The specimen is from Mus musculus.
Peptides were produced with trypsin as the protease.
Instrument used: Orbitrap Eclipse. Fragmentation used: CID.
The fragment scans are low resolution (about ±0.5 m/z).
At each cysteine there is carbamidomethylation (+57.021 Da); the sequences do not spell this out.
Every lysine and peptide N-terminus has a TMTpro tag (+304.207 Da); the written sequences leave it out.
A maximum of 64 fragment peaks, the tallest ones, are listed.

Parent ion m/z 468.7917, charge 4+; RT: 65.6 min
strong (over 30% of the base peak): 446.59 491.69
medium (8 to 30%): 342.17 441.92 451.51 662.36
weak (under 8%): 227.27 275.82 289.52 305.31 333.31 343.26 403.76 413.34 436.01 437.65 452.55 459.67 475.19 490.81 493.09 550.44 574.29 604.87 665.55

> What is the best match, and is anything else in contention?
MIKPEDVK
Certainty: secure, 99%

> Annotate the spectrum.
- y(2)++, 275.82
- y(3)++, 333.31
- y(6)+++ or b(6)+++, 441.92
- y(5)++, 446.59
- y(1)+, 451.51
- y(1)+ 13C, 452.55
- b(3)++, 491.69
- y(2)+, 550.44
- y(6)++ or b(6)++, 662.36

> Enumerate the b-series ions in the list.
b3.

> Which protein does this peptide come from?
Recoverin (Rcvrn, P34057), residues 132 to 139.